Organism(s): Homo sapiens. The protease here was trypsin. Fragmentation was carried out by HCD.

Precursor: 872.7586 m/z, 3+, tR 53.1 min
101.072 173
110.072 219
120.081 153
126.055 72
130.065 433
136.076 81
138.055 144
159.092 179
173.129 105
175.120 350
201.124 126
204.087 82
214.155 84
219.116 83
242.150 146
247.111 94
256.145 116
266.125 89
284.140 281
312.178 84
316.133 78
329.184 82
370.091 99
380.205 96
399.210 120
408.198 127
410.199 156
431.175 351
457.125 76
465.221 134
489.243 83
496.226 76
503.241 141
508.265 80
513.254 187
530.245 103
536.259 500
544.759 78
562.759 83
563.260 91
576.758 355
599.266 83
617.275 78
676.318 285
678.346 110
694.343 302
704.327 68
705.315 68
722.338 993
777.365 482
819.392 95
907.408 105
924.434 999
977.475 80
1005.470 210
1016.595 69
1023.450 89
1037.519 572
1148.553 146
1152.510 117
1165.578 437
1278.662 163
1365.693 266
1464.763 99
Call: AAQHGAWPWM[Oxidation]VSLQIFTYNSHR
Est. probability: 0.99
Formula: C120H170N34O31S
Intensity explained: 86%
Protein match: Acrosin (ACR, P10323)
Position in protein: 48-69
Taxon: Homo sapiens
Order not shown by the fragments: A1-H4
Fragment annotation:
101.072 173 imm(Q)
110.072 219 imm(H)
120.081 153 imm(F)
126.055 72 ?
130.065 433 ?
136.076 81 imm(Y)
138.055 144 ?
159.092 179 imm(W)
173.129 105 internal-SL-CO
175.120 350 y1
201.124 126 internal-SL
204.087 82 ?
214.155 84 internal-LQ-CO
219.116 83 internal-M[Oxidation]V-CO
242.150 146 internal-LQ
247.111 94 internal-M[Oxidation]V
256.145 116 internal-WP-CO
266.125 89 internal-QH
284.140 281 internal-WP
312.178 84 y2
316.133 78 ?
329.184 82 internal-SLQ
370.091 99 ?
380.205 96 a4
399.210 120 y3
408.198 127 b4
410.199 156 b8^2
431.175 351 internal-PWM[Oxidation]
457.125 76 ?
465.221 134 b5
489.243 83 ?
496.226 76 y4-NH3
503.241 141 b9^2
508.265 80 a6
513.254 187 y4
530.245 103 internal-PWM[Oxidation]V
536.259 500 b6
544.759 78 ?
562.759 83 ?
563.260 91 ?
576.758 355 b10^2
599.266 83 ?
617.275 78 internal-PWM[Oxidation]VS
676.318 285 y5
678.346 110 ?
694.343 302 a7
704.327 68 b7-H2O
705.315 68 b7-NH3
722.338 993 b7
777.365 482 y6
819.392 95 b8
907.408 105 y7-NH3
924.434 999 y7
977.475 80 a9
1005.470 210 b9
1016.595 69 ?
1023.450 89 ?
1037.519 572 y8
1148.553 146 y9-NH3
1152.510 117 b10
1165.578 437 y9
1278.662 163 y10
1365.693 266 y11
1464.763 99 y12